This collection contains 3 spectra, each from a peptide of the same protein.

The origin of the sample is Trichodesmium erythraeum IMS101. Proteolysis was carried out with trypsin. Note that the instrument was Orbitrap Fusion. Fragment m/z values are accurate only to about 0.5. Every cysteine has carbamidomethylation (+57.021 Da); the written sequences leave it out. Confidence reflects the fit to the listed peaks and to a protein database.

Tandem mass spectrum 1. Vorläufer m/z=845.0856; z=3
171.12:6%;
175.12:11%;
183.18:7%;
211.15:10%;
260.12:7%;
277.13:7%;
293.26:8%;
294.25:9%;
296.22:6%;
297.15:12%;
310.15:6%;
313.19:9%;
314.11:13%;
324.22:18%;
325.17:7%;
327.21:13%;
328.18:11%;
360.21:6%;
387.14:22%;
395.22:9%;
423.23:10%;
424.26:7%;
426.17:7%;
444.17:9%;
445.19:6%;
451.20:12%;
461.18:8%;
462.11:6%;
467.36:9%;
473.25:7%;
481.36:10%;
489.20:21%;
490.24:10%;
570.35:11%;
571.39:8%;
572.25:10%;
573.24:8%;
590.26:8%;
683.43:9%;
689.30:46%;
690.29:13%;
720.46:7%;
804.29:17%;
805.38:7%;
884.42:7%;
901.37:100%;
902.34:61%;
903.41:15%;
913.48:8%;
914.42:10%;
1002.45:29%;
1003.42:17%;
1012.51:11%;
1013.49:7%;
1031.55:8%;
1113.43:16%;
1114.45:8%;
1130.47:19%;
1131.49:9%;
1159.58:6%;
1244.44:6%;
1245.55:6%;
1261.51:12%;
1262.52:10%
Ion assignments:
175.12: y1
277.13: b2
387.14: b3-H2O
444.17: b4-H2O
451.20: y8 2+
489.20: y4
572.25: b5-H2O
590.26: b5
689.30: y6
690.29: y6 M+1
804.29: y7
805.38: y7 M+1
884.42: y8-NH3
901.37: y8
902.34: y8 M+1
913.48: b8
1002.45: y9
1003.42: y9 M+1
1012.51: b9
1013.49: b9 M+1
1113.43: y10-NH3
1114.45: y10-NH3 M+1
1130.47: y10
1131.49: y10 M+1
1159.58: b10
1244.44: y11-NH3
1245.55: y11-NH3 M+1
1261.51: y11
1262.52: y11 M+1
Sequences that fit:
#1 EFQGQPLLVFLMQTPDAEGQER: 0.99

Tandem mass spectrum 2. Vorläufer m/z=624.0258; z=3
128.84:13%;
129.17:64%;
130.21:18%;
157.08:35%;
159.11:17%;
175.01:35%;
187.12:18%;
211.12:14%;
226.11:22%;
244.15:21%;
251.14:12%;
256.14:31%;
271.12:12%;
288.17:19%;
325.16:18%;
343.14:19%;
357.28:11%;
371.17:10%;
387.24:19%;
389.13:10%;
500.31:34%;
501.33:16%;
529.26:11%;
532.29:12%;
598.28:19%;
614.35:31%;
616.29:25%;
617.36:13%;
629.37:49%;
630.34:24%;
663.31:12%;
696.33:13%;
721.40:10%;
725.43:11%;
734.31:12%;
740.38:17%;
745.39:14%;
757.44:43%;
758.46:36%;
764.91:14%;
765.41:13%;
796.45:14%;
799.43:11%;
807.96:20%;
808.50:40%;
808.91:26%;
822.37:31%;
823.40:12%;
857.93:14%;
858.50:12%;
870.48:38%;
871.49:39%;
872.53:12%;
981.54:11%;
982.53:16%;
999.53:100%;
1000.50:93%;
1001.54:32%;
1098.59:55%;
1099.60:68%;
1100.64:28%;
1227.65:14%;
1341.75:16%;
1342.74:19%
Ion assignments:
129.17: a2
157.08: b2
175.01: y1
256.14: b3
271.12: y2-NH3
288.17: y2
325.16: b4-H2O
343.14: b4
387.24: y3
500.31: y4
529.26: b6
614.35: y10 2+
616.29: a7
629.37: y5
630.34: y5 M+1
721.40: y12 2+
740.38: y6-NH3
757.44: y6
764.91: y13 2+
807.96: y14 2+
857.93: y15 2+
870.48: y7
871.49: b9
872.53: b9 M+1
981.54: y8-H2O
982.53: b10-H2O or y8-NH3
999.53: y8
1098.59: y9
1341.75: y11
Sequences that fit:
#1 GVVSSVDKVELQELVIR: 0.99

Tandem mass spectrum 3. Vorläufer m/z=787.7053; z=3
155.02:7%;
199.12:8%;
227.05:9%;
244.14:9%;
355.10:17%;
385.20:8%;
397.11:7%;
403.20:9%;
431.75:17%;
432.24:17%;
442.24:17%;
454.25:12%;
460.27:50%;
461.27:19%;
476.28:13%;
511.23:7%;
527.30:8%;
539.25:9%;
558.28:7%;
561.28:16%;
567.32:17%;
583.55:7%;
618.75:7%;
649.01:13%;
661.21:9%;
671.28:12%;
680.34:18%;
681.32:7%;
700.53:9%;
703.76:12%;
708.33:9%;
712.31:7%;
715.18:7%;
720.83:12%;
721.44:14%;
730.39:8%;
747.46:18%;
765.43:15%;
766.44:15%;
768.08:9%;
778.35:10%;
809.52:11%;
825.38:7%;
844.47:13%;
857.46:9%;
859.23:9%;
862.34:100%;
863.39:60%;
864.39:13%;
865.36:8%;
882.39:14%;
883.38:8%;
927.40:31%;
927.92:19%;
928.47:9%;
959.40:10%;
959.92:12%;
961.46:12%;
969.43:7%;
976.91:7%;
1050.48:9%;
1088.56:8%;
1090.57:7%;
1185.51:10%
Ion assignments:
431.75: y8 2+
454.25: b4
460.27: y4
461.27: y4 M+1
539.25: a5
561.28: y5
567.32: b5
680.34: b6
681.32: b6 M+1
708.33: y6
747.46: y7-H2O
765.43: y7
844.47: y8-H2O
862.34: y8
863.39: y8 M+1
882.39: b8
883.38: b8 M+1
961.46: y9
969.43: b9
1090.57: y10
Sequences that fit:
#1 GVHCLISDSTNSEVPGFTPSEK: 0.99

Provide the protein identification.
Ribonuclease J (rnj, Q118P1).

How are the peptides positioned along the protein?
GVHCLISDSTNSEVPGFTPSEK (192-213), GVVSSVDKVELQELVIR (493-509), EFQGQPLLVFLMQTPDAEGQER (553-574).

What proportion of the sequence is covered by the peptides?
61 of 596 amino acid residues (10%).